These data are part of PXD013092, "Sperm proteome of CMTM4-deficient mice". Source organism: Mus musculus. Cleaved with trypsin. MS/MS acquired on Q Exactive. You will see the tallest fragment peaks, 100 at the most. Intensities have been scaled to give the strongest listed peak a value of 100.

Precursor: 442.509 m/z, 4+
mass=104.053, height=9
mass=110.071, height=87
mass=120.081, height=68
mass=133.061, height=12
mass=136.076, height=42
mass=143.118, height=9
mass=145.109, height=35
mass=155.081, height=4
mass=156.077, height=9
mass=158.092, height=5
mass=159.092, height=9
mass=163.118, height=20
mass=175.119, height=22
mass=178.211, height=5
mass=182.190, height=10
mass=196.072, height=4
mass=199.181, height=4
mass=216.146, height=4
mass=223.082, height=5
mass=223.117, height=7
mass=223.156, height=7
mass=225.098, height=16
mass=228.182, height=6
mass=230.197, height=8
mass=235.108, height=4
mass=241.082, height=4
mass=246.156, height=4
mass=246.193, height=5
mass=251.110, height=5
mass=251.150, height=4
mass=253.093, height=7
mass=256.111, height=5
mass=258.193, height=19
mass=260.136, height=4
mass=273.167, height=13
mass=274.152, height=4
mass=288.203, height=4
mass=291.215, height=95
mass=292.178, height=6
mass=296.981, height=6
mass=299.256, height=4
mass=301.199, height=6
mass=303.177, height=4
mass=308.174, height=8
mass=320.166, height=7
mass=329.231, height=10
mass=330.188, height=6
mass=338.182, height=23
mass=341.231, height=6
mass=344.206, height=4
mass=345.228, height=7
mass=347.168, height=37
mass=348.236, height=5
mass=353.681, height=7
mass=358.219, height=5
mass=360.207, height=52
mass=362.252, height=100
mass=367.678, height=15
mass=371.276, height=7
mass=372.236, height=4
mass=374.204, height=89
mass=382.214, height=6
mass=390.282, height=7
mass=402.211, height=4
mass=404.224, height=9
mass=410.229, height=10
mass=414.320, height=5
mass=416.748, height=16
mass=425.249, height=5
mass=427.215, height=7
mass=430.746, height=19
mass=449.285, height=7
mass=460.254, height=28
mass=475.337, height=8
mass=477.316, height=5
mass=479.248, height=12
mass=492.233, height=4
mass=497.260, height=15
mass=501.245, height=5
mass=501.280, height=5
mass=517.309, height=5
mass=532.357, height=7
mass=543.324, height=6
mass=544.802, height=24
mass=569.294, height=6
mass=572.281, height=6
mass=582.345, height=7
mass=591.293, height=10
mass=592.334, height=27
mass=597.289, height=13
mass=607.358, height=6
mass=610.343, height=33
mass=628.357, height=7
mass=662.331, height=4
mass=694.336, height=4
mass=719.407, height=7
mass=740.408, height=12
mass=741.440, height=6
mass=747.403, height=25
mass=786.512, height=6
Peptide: [+144.1021]-QHSIHIIDFGLAK[+144.1021] (confidence 99%)
PTMs: an iTRAQ 4-plex tag on the N-terminus and an iTRAQ 4-plex tag on K13 | Chemical formula: C76[13C]6H131N21[15N]2O20 | Calculated monoisotopic mass: 1766.0083 Da | Explained intensity: 53% | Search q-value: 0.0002 | Source protein: Casein kinase I isoform gamma-2 (Csnk1g2, Q8BVP5) | Position in protein: 181-193 | Neutral mass: 1766.007 Da | Residues the ladder does not order: I7-D8
Annotated peaks: 362.25 y2, 291.22 y1, 374.20 b5++, 110.07 immonium H, 120.08 immonium F, 145.11 intact tag, 610.34 b4, 592.33 b4-H2O, 747.40 b5, 544.80 b8++, 338.18 HSI internal, 430.75 b6++, 225.10 HS internal, 497.26 b3, 273.17 b1, 479.25 b3-H2O, 410.23 b2, 475.34 y3, 719.41 a5, 223.16 IH-CO internal, 532.36 y4, 582.35 a4, 345.23 y2-NH3, 477.32 IHII internal, 251.15 IH internal